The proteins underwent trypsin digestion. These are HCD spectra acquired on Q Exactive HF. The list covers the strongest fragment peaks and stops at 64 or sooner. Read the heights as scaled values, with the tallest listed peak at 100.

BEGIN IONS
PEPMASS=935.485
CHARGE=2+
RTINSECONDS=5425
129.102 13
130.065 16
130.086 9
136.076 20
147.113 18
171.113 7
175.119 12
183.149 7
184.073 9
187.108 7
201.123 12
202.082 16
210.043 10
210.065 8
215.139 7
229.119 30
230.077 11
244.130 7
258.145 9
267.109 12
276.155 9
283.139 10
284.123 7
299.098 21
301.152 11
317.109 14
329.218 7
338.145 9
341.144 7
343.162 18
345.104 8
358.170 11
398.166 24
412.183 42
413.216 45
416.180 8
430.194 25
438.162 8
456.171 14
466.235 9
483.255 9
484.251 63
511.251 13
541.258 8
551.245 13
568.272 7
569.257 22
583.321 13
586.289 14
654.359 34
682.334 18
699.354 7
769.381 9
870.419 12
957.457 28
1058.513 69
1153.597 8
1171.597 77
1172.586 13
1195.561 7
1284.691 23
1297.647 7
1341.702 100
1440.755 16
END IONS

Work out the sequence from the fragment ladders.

With m/z 935.485 and charge 2+, the precursor has a neutral mass of 1868.955 Da.

y ions: C-terminus first, starting mass water plus a proton (19.018):
y1 147.113: +128.095 = K
y2 276.155: +129.042 = E
y3 413.216: +137.061 = H
y4 484.251: +71.035 = A
y5 583.321: +99.070 = V
y6 654.359: +71.038 = A
y7 769.381: +115.022 = D
y9 957.457: +188.076 = perhaps G + M, or S + T (order unknown)
y10 1058.513: +101.056 = T
y11 1171.597: +113.084 = L/I
y12 1284.691: +113.094 = L/I
y13 1341.702: +57.011 = G
y14 1440.755: +99.053 = V
Final y -> MH+: 429.21 = unidentified residues

The b ions, taken from the N-terminus, build up from a proton (1.007):
b2 229.119: +228.112 = perhaps D + L/I, or E + V, or M + P (order unknown)
b3 343.162: +114.043 = N
b4 430.194: +87.032 = S
b 586.289: +156.095 = perhaps R, or G + V (order unknown)

Partial sequence: <228.112>NSVGLLT<188.076>DAVAHEK. I and L are not distinguished.

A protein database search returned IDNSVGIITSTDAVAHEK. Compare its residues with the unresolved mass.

228.112 = ID (calculated 228.111)
188.076 = ST (calculated 188.080)
The whole peptide comes to 1868.948 Da, against 1868.955 measured.

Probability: 99%
Labelled peaks: y1 at 147.11 | y2 at 276.16 | y3 at 413.22 | y4 at 484.25 | y5 at 583.32 | y6 at 654.36 | y7 at 769.38 | y9 at 957.46 | y10 at 1058.51 | y11 at 1171.60 | y12 at 1284.69 | y13 at 1341.70 | y14 at 1440.76 | b2 at 229.12 | b3 at 343.16 | b4 at 430.19 | b6 at 586.29 | y1-18 at 129.10 | y1-17 at 130.09 | y2-18 at 258.15 | y4-18 at 466.24 | y11-18 at 1153.60 | b4-18 at 412.18 | b5-18 at 511.25 | b6-18 at 568.27 | b6-17 at 569.26 | b7-17 at 682.33 | a2 at 201.12 | GI internal at 171.11 | NS-18 internal at 184.07 | SV internal at 187.11 | NS internal at 202.08 | IT internal at 215.14 | DN internal at 230.08 | SVG internal at 244.13 | HE internal at 267.11 | NSV-18 internal at 283.14 | DNS-18 internal at 299.10 | NSV internal at 301.15 | DNS internal at 317.11 | AHE internal at 338.15 | NSVG internal at 358.17 | DNSV internal at 416.18